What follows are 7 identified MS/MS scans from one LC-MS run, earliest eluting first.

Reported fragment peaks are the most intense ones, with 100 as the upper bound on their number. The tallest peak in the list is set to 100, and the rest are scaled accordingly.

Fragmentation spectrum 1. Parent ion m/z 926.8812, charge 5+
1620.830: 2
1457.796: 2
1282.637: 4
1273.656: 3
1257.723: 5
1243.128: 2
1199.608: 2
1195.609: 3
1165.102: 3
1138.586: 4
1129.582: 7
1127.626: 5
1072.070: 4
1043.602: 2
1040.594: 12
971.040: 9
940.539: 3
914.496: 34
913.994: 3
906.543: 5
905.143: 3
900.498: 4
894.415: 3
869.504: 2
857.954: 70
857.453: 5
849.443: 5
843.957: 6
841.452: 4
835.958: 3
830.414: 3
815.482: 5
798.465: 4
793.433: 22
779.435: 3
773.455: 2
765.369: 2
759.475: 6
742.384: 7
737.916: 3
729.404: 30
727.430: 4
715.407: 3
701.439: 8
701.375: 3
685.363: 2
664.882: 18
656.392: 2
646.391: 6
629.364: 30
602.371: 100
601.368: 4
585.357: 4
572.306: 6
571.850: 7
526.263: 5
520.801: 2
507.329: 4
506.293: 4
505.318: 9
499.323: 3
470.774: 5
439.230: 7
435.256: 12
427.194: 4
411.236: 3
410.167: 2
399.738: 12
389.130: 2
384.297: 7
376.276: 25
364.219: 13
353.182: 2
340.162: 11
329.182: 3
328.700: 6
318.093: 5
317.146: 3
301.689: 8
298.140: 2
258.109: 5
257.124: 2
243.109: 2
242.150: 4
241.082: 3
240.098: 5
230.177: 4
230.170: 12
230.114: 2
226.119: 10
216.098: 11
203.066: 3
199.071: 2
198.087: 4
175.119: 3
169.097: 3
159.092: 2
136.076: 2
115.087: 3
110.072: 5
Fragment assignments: 376.28 y1 +K[TMT6plex], 505.32 y2 +E, 602.37 y3 +P, 301.69 y3++, 701.44 y4 +V, 815.48 y5 +N, 1040.59 y7 +PQ, 520.80 y7++, 1127.63 y8 +S, 507.33 b5++, 571.85 b6++ +E, 1257.72 b7 +D, 629.36 b7++, 664.88 b8++ +A, 1457.80 b9 +E, 729.40 b9++, 793.43 b10++ +Q, 857.95 b11++ +E, 914.50 b12++ +L, 971.04 b13++ +L, 1072.07 b15++ +SD, 1129.58 b16++ +D, 1165.10 b17++ +A, 849.44 b11-NH3++, 1199.61 b18-H2O++, 1243.13 b19-H2O++, 198.09 internal SQ-H2O, 203.07 internal SD, 216.10 internal SQ, 226.12 internal PQ, 230.11 internal QT, 240.10 internal EQ-H2O, 242.15 internal QI, 243.11 internal QN, 257.12 internal QQ, 258.11 internal EQ, 317.15 internal SQT, 318.09 internal SDD, 329.18 internal SQI, 340.16 internal PQN, 389.13 internal SDDA, 427.19 internal SPQN, 439.23 internal PQNV, 230.17 whole tag
Match: [TMT6plex]-K[TMT6plex]QQGLEDAEQELLSDDASSVSQIQSQTQSPQNVPEK[TMT6plex] with an M+1 precursor (prob. 90%)

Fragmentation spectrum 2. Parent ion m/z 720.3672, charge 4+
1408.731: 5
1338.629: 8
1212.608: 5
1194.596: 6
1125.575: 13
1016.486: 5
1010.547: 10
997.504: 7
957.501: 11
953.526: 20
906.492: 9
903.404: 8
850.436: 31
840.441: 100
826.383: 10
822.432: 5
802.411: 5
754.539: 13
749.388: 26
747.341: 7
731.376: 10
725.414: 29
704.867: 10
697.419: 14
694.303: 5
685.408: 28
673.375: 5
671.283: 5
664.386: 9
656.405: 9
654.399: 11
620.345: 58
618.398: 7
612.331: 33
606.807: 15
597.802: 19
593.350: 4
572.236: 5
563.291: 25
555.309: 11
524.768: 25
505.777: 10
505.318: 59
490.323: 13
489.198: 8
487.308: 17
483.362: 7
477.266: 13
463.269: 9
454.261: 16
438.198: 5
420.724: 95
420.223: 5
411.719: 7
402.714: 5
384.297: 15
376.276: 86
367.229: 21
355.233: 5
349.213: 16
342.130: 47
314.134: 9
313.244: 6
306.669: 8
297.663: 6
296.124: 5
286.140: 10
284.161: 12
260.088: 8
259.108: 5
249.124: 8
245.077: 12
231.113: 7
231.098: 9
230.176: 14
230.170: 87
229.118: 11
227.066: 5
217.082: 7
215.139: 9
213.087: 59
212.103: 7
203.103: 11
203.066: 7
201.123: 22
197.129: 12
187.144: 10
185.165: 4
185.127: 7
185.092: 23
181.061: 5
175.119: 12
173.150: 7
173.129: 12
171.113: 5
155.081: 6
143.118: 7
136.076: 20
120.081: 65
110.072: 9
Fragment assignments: 376.28 y1 +K[TMT6plex], 505.32 y2 +E, 620.35 y3 +D, 749.39 y4 +E, 850.44 y5 +T, 997.50 y6 +F, 1338.63 y9 +PDE, 367.23 b1 +[TMT6plex]-H, 454.26 b2 +S, 555.31 b3 +T, 612.33 b4 +G, 306.67 b4++, 725.41 b5 +I, 840.44 b6 +D, 420.72 b6++, 953.53 b7 +I, 477.27 b7++, 1010.55 b8 +G, 505.78 b8++, 1125.58 b9 +D, 563.29 b9++, 1212.61 b10 +S, 606.81 b10++, 487.31 y2-H2O, 731.38 y4-H2O, 297.66 b4-H2O++, 822.43 b6-H2O, 411.72 b6-H2O++, 1194.60 b10-H2O, 597.80 b10-H2O++, 1408.73 b12-H2O, 704.87 b12-H2O++, 697.42 a5, 143.12 internal GI-CO, 171.11 internal GI, 173.13 internal SL-CO, 185.09 internal PD-CO, 187.14 internal LT-CO, 197.13 internal LT-H2O, 201.12 internal SL, 203.07 internal DS, 203.10 internal TE-CO, 213.09 internal PD, 215.14 internal LT, 217.08 internal DE-CO, 227.07 internal DE-H2O, 229.12 internal ID, 231.10 internal TE, 231.11 internal FT-H2O, 245.08 internal DE, 249.12 internal FT, 260.09 internal GDS, 286.14 internal GID, 342.13 internal PDE, 489.20 internal PDEF, 110.07 imm(H), 120.08 imm(F), 230.17 whole tag
Match: [TMT6plex]-HSTGIDIGDSLTIPDEFTEDEK[TMT6plex] with an M+1 precursor (prob. 99%)

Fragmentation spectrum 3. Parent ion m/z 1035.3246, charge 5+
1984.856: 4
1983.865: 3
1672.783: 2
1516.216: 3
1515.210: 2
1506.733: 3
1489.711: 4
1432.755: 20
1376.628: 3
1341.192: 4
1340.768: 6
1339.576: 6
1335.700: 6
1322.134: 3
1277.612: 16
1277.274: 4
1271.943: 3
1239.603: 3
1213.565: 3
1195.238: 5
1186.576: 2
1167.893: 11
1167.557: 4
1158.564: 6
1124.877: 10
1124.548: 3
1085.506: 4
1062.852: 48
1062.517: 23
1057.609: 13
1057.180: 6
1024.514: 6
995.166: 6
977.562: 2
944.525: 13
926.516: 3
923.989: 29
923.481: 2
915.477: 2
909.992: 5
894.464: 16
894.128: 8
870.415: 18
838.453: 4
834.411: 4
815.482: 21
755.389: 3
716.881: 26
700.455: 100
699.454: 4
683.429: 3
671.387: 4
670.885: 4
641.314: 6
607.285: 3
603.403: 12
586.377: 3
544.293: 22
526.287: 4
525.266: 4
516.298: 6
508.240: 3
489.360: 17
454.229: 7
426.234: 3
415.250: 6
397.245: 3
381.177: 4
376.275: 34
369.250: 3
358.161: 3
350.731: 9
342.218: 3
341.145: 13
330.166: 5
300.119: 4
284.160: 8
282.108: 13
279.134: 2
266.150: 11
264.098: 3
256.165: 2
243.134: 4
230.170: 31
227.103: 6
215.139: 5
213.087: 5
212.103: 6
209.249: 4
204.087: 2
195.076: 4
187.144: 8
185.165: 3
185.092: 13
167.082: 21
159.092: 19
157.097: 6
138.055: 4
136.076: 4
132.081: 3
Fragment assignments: 376.28 y1 +K[TMT6plex], 489.36 y2 +L, 603.40 y3 +N, 700.46 y4 +P, 350.73 y4++, 815.48 y5 +D, 944.53 y6 +E, 1057.61 y7 +L, 1340.77 y10 +PSV, 670.89 y10++, 415.25 b2 +[TMT6plex]-GQ, 544.29 b3 +E, 755.39 b5 +PN, 870.42 b6 +D, 1085.51 b8 +TN, 1213.57 b9 +Q, 1376.63 b10 +Y, 1489.71 b11 +L, 923.99 b12++ +K[TMT6plex], 894.13 b20+++, 995.17 b23+++ +SSE, 1062.52 b25+++ +SD, 1124.55 b26+++ +W, 1167.56 b27+++ +E, 1277.27 b30+++ +TLD, 586.38 y3-NH3, 683.43 y4-NH3, 342.22 y4-NH3++, 926.52 y6-H2O, 526.29 b3-H2O, 915.48 b12-NH3++, 516.30 a3, 157.10 internal PS-CO, 167.08 internal PS-H2O, 185.09 internal PS, 187.14 internal TL-CO, 212.10 internal PN, 213.09 internal PD, 215.14 internal TL, 227.10 internal EP, 243.13 internal LE, 266.15 internal PSV-H2O, 282.11 internal SPD-H2O, 284.16 internal PSV, 300.12 internal SPD, 330.17 internal TLD, 341.15 internal EPN, 358.16 internal LED, 397.25 internal PSVL, 641.31 internal PSVLED, 136.08 imm(Y), 159.09 imm(W), 230.17 whole tag, 671.39 y10++ M+1, 894.46 b20+++ M+1, 1062.85 b25+++ M+1, 1124.88 b26+++ M+1, 1167.89 b27+++ M+1, 1277.61 b30+++ M+1
Match: [TMT6plex]-GQEPNDTNQYLK[TMT6plex]PPSRPSPDSSESDWETLDPSVLEDPNLK[TMT6plex] with an M+3 precursor (prob. 99%)

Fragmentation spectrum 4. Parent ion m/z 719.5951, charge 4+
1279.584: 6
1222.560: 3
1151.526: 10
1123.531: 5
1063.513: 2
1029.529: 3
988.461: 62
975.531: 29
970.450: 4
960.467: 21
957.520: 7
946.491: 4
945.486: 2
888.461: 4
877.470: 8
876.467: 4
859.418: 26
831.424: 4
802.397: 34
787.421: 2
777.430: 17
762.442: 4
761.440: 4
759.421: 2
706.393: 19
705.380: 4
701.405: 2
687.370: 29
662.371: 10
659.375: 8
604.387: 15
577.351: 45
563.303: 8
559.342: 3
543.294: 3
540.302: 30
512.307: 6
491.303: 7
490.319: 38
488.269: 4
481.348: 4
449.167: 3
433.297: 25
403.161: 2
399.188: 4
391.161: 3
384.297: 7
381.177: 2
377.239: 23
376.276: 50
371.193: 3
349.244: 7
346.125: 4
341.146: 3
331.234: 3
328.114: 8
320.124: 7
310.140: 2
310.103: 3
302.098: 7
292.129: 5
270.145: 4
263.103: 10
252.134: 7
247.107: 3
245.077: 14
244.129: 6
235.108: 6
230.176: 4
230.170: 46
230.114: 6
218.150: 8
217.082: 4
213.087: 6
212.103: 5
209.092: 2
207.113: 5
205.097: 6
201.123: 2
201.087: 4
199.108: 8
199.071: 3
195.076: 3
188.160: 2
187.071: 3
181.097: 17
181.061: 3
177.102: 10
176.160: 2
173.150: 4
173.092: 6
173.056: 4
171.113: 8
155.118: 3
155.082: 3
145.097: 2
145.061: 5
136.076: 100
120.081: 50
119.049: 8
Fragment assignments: 376.28 y1 +K[TMT6plex], 433.30 y2 +G, 490.32 y3 +G, 577.35 y4 +S, 706.39 y5 +E, 777.43 y6 +A, 975.53 y8 +PT, 488.27 y8++, 377.24 b1 +[TMT6plex]-F, 540.30 b2 +Y, 687.37 b3 +F, 802.40 b4 +N[Deamidated], 859.42 b5 +G, 988.46 b6 +E, 1151.53 b7 +Y, 1222.56 b8 +A, 1279.58 b9 +G, 559.34 y4-H2O, 759.42 y6-H2O, 957.52 y8-H2O, 543.29 y9-H2O++, 970.45 b6-H2O, 349.24 a1, 512.31 a2, 659.38 a3, 831.42 a5, 960.47 a6, 1123.53 a7, 145.06 internal SG, 145.10 internal TA-CO, 155.08 internal TA-H2O, 171.11 internal PT-CO, 173.06 internal N[Deamidated]G, 173.09 internal TA, 177.10 internal GF-CO, 181.10 internal PT-H2O, 187.07 internal GE, 199.07 internal ES-H2O, 199.11 internal PT, 201.09 internal AE, 205.10 internal GF, 207.11 internal YA-CO, 212.10 internal TQ-H2O, 217.08 internal ES, 230.11 internal TQ, 235.11 internal YA, 245.08 internal DE, 252.13 internal PTA-H2O, 263.10 internal FN[Deamidated], 270.15 internal PTA, 292.13 internal YAG, 302.10 internal N[Deamidated]GE, 320.12 internal FN[Deamidated]G, 328.11 internal DET-H2O, 346.13 internal DET, 391.16 internal AGFD, 399.19 internal PTAE, 449.17 internal FN[Deamidated]GE, 120.08 imm(F), 136.08 imm(Y), 230.17 whole tag
Match: [TMT6plex]-FYFN[Deamidated]GEYAGFDETQPTAESGGK[TMT6plex] with an M+1 precursor (prob. 90%)

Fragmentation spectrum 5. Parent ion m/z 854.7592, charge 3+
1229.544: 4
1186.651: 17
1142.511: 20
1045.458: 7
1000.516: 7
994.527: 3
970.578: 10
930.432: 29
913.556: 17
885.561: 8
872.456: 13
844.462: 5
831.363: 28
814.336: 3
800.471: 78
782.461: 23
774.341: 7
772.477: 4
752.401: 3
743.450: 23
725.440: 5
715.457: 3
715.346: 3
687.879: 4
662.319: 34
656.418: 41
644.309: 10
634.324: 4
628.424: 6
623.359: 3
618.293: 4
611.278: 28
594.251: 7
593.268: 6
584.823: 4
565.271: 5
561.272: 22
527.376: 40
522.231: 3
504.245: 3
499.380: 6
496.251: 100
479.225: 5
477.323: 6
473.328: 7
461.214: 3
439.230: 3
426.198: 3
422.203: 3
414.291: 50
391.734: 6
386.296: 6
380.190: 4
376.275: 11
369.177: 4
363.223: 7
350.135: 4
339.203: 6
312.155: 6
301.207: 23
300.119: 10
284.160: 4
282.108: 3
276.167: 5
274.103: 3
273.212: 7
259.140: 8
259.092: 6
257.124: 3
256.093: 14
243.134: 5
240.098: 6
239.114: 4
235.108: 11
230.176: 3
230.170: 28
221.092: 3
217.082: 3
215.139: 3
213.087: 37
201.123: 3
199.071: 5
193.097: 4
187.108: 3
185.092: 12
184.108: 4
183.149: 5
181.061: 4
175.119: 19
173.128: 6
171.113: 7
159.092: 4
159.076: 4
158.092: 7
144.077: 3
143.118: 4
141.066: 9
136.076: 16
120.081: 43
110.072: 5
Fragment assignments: 175.12 y1 +R, 276.17 y2 +T, 439.23 y3 +Y, 496.25 y4 +G, 611.28 y5 +N[Deamidated], 774.34 y6 +Y, 831.36 y7 +G, 930.43 y8 +V, 1045.46 y9 +D, 1142.51 y10 +P, 1229.54 y11 +S, 301.21 b1 +[TMT6plex]-A, 414.29 b2 +L, 527.38 b3 +I, 656.42 b4 +E, 743.45 b5 +S, 800.47 b6 +G, 913.56 b7 +L, 970.58 b8 +G, 1186.65 b10 +TD, 158.09 y1-NH3, 259.14 y2-NH3, 422.20 y3-NH3, 479.23 y4-NH3, 593.27 y5-H2O, 594.25 y5-NH3, 814.34 y7-NH3, 725.44 b5-H2O, 782.46 b6-H2O, 273.21 a1, 386.30 a2, 499.38 a3, 628.42 a4, 715.46 a5, 772.48 a6, 885.56 a7, 141.07 internal GT-H2O, 143.12 internal GL-CO, 159.08 internal GT, 171.11 internal GL, 185.09 internal SP, 193.10 internal GY-CO, 199.07 internal ES-H2O, 213.09 internal PD, 215.14 internal IE-CO, 217.08 internal ES, 221.09 internal GY, 235.11 internal FS, 243.13 internal IE, 256.09 internal ESG-H2O, 274.10 internal ESG, 282.11 internal SPD-H2O, 300.12 internal SPD, 312.16 internal PDV, 350.14 internal DFS, 369.18 internal PDVG, 120.08 imm(F), 136.08 imm(Y), 230.17 whole tag
Match: [TMT6plex]-ALIESGLGTDFSPDVGYN[Deamidated]GYTR (prob. 99%)

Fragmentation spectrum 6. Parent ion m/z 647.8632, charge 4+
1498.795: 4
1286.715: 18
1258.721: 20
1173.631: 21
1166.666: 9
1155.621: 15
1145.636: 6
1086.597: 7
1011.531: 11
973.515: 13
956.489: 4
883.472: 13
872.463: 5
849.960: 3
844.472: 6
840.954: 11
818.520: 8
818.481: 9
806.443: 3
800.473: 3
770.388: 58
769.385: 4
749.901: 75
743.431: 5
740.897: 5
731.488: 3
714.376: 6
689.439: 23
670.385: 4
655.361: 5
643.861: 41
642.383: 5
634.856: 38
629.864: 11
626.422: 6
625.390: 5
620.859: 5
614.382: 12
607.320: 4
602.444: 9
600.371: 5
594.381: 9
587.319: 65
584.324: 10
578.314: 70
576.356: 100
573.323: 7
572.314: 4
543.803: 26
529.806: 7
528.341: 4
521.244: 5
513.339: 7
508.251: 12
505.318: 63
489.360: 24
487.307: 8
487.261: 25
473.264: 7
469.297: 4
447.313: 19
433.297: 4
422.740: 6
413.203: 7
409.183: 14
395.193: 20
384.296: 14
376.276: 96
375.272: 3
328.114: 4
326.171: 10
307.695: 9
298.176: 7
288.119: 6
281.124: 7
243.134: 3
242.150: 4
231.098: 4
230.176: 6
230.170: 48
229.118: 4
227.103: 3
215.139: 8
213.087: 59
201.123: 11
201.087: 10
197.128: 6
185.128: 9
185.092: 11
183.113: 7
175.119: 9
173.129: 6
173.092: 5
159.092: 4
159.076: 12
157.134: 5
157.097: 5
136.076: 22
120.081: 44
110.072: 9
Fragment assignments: 376.28 y1 +K[TMT6plex], 505.32 y2 +E, 576.36 y3 +A, 689.44 y4 +I, 818.48 y5 +E, 614.38 b3 +[TMT6plex]-RLD, 307.70 b3++, 844.47 b5 +TE, 422.74 b5++, 973.52 b6 +E, 487.26 b6++, 1086.60 b7 +L, 543.80 b7++, 1173.63 b8 +S, 587.32 b8++, 1286.72 b9 +L, 643.86 b9++, 1498.80 b11 +PD, 749.90 b11++, 806.44 b12++ +I, 849.96 b13++ +S, 487.31 y2-H2O, 800.47 y5-H2O, 956.49 b6-NH3, 1155.62 b8-H2O, 578.31 b8-H2O++, 634.86 b9-H2O++, 740.90 b11-H2O++, 840.95 b13-H2O++, 1145.64 a8, 1258.72 a9, 157.13 internal IA-CO, 159.08 internal SA, 173.09 internal AE-CO, 173.13 internal LS-CO, 183.11 internal LS-H2O, 185.09 internal PD-CO, 185.13 internal IA, 201.09 internal AE, 201.12 internal LS, 213.09 internal PD, 215.14 internal EL-CO, 229.12 internal LD, 231.10 internal TE, 243.13 internal EL, 288.12 internal SAE, 298.18 internal SLP, 326.17 internal LPD, 413.20 internal SLPD, 230.17 whole tag
Match: [TMT6plex]-RLDTEELSLPDISAEIAEK[TMT6plex] with an M+1 precursor (prob. 99%)

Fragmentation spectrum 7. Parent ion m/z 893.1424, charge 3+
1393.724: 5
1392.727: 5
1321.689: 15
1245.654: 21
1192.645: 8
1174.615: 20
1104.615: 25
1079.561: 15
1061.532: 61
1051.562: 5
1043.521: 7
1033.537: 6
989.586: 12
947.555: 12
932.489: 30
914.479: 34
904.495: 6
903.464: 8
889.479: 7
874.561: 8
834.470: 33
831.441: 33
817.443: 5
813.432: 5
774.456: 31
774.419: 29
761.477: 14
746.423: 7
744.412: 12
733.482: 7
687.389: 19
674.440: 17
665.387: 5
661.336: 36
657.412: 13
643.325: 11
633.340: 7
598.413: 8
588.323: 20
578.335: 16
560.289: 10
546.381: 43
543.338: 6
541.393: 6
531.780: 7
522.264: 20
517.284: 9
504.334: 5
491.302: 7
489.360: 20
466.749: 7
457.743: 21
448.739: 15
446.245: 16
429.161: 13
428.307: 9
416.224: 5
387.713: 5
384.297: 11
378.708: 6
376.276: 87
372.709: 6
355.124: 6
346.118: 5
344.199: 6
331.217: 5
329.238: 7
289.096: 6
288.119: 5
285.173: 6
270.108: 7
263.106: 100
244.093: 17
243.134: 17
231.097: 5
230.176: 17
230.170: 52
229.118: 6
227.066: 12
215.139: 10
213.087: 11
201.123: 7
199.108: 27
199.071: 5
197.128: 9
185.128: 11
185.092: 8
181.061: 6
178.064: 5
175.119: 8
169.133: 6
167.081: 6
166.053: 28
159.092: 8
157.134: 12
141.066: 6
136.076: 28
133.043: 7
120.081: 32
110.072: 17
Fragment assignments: 376.28 y1 +K[TMT6plex], 489.36 y2 +L, 546.38 y3 +G, 674.44 y4 +Q, 834.47 y5 +C[Carbamidomethyl], 947.56 y6 +I, 331.22 b1 +[TMT6plex]-T, 446.25 b2 +D, 560.29 b3 +N, 661.34 b4 +T, 774.42 b5 +L, 831.44 b6 +G, 932.49 b7 +T, 1061.53 b8 +E, 1174.62 b9 +I, 1245.65 b10 +A, 657.41 y4-NH3, 817.44 y5-NH3, 643.33 b4-H2O, 813.43 b6-H2O, 914.48 b7-H2O, 1043.52 b8-H2O, 633.34 a4, 746.42 a5, 904.50 a7, 1033.54 a8, 270.11 internal GTE-H2O, 288.12 internal GTE, 346.12 internal C[Carbamidomethyl]QG, 133.04 imm(C(cam)), 230.17 whole tag
Match: [TMT6plex]-TDNTLGTEIAIEDQIC[Carbamidomethyl]QGLK[TMT6plex] (prob. 99%)

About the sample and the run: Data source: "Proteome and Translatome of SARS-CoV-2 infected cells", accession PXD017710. The sample was obtained from Homo sapiens. Methanol/chloroform precipitation, urea lysis, LysC/trypsin digestion, C18 SepPak desalting, TMT labelling, pooling, high-pH reversed-phase fractionation (8 fractions); Q Exactive HF. Experimental condition: run type: fraction series; material: cells; fraction: 3. Proteins were digested with trypsin. Instrument: Q Exactive HF (fragmentation by HCD).